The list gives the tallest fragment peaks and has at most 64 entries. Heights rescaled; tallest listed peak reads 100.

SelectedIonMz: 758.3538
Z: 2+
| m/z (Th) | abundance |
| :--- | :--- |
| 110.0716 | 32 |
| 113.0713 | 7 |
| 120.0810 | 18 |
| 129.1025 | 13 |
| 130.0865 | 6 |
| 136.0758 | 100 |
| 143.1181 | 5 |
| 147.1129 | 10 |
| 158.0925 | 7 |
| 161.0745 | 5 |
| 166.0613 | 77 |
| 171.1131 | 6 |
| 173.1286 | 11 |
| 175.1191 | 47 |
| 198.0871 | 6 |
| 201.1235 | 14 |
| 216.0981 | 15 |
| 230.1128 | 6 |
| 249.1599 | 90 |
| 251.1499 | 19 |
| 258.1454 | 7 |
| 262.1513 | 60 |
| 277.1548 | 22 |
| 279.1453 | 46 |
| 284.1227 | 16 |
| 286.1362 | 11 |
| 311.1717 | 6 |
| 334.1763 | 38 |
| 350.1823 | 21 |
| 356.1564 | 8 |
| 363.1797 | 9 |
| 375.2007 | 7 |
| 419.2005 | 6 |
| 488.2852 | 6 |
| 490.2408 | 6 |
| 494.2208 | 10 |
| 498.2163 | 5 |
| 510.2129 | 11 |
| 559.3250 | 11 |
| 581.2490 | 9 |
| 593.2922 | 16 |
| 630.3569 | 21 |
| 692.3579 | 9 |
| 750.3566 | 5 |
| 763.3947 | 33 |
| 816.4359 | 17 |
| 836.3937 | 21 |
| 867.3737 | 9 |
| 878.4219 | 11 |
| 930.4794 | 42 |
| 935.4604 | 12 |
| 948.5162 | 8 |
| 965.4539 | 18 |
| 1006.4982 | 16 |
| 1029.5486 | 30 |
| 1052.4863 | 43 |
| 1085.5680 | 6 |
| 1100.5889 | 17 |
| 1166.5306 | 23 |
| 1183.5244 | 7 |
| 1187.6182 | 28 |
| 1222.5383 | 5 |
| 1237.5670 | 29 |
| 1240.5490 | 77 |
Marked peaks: 110.0716 is immonium H, 158.0925 is y1-NH3, 166.0613 is b1, 175.1191 is y1, 251.1499 is a2, 258.1454 is int(AVS), 262.1513 is y2, 279.1453 is b2, 350.1823 is b3, 510.2129 is b4, 581.2490 is b5, 836.3937 is y8, 935.4604 is y9, 1006.4982 is y10, 1166.5306 is y11, 1237.5670 is y12
Proposed sequence: (fo)-HIAC(cam)AVSGLMADSR (high, 85%)
PTMs: formylation on the N-terminus and carbamidomethylation on C4; Formula: C61H102N20O21S2; Monoisotopic mass: 1514.6970 Da; Share of listed intensity explained: 33%; Bond coverage: 8 of 13; Order taken from the database: S7-D12

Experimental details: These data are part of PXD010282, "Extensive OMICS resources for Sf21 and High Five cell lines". Species in the dataset: Spodoptera frugiperda and Trichoplusia ni. Conditions of this sample: strain: Sf21; material: cells; extract: tryptic peptides, high pH reversed-phase prefractionated; method: MaxQuant Andromeda peak list, HCD FTMS. The protease used was trypsin. Fragments with a clear isotope pattern were recalculated as singly charged ions.